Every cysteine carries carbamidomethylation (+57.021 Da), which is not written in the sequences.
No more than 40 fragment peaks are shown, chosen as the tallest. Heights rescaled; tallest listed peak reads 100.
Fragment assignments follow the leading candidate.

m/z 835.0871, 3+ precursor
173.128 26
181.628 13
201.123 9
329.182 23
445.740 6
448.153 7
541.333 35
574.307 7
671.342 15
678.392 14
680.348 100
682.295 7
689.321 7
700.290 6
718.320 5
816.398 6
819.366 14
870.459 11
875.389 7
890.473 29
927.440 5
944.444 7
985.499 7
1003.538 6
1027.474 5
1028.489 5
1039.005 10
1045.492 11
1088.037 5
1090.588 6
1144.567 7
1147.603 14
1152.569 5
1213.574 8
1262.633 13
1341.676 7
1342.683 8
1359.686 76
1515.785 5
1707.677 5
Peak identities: 541.333 -> y5, 678.392 -> y6 +H, 890.473 -> y8 +PD, 445.740 -> y8 2+, 1090.588 -> y10 +SL, 1147.603 -> y11 +G, 574.307 -> y11 2+, 1262.633 -> y12 +N[Deamidated], 1359.686 -> y13 +P, 680.348 -> y13 2+, 1515.785 -> y15 +GV, 1088.037 -> y21 2+, 201.123 -> b2 +TV, 329.182 -> b3 +Q, 689.321 -> b6 +VNM[Oxidation], 875.389 -> b8 +GE, 1045.492 -> b10 +LG, 1144.567 -> b11 +V, 1341.676 -> y13-H2O, 671.342 -> y13-H2O 2+, 870.459 -> y17-H2O 2+, 1027.474 -> b10-H2O, 173.128 -> a2, 1342.683 -> y13-H2O iso1
Likeliest peptide: TVQVNM[Oxidation]GELGVPN[Deamidated]GSLPDHPPTVK
Assignment confidence: firm
Modifications: oxidation on M6 and deamidation on N13
Elemental formula: C108H175N29O37S
Error: -1.2 ppm
Bond coverage: 13 of 23
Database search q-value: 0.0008
Measured neutral mass: 2502.239 Da

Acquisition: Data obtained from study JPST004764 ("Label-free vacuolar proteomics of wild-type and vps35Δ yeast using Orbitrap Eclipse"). organism=Saccharomyces cerevisiae. Protein digestion was performed with trypsin. The fragmentation method was HCD, and the measurements were made on Orbitrap Eclipse.